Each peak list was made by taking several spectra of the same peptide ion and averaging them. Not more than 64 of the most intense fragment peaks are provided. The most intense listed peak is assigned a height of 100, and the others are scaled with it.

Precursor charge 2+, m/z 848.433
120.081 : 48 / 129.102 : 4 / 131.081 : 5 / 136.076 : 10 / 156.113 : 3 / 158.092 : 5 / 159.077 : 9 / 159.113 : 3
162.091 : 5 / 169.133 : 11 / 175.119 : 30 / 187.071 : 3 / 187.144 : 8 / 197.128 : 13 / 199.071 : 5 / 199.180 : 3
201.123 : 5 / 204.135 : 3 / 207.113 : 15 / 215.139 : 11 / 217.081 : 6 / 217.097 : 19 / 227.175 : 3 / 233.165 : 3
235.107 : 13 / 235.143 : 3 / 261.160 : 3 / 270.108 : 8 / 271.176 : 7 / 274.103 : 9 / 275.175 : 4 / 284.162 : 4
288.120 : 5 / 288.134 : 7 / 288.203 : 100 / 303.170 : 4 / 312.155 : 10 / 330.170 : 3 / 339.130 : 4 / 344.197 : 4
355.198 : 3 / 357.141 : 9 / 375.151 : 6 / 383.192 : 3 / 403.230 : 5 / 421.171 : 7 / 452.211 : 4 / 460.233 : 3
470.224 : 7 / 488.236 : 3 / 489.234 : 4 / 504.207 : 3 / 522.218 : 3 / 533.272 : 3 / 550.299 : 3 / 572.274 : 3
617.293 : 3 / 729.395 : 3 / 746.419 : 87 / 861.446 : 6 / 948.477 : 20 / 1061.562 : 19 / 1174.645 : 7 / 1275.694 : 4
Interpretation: FSADTLLSDPVFDIR - 0.99
Monoisotopic mass: 1694.8516 Da
Bond coverage: 11 of 14
Explained peaks: 120.081 [immonium F] | 131.081 [SA-CO internal] | 158.092 [y1-NH3] | 159.077 [SA internal] | 169.133 [PV-CO internal] | 175.119 [y1] | 187.071 [AD internal] | 187.144 [TL-CO internal] | 197.128 [PV internal] | 199.071 [DT-H2O internal] | 199.180 [LL-CO internal] | 201.123 [LS internal] | 207.113 [a2] | 215.139 [TL internal] | 217.081 [DT internal] | 217.097 [b2-H2O] | 227.175 [LL internal] | 235.107 [b2] | 270.108 [ADT-H2O internal] | 271.176 [y2-NH3] | 274.103 [SAD internal] | 288.120 [ADT internal] | 288.134 [b3-H2O] | 288.203 [y2] | 312.155 [DPV internal] | 330.170 [DTL internal] | 344.197 [PVF internal] | 375.151 [SADT internal] | 403.230 [y3] | 421.171 [b4] | 504.207 [b5-H2O] | 522.218 [b5] | 533.272 [y4-NH3] | 550.299 [y4] | 617.293 [b6-H2O] | 729.395 [y6-NH3] | 746.419 [y6] | 861.446 [y7] | 948.477 [y8] | 1061.562 [y9] | 1174.645 [y10] | 1275.694 [y11]

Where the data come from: Sampled organism(s): Escherichia coli. The spectra were recorded with HCD fragmentation.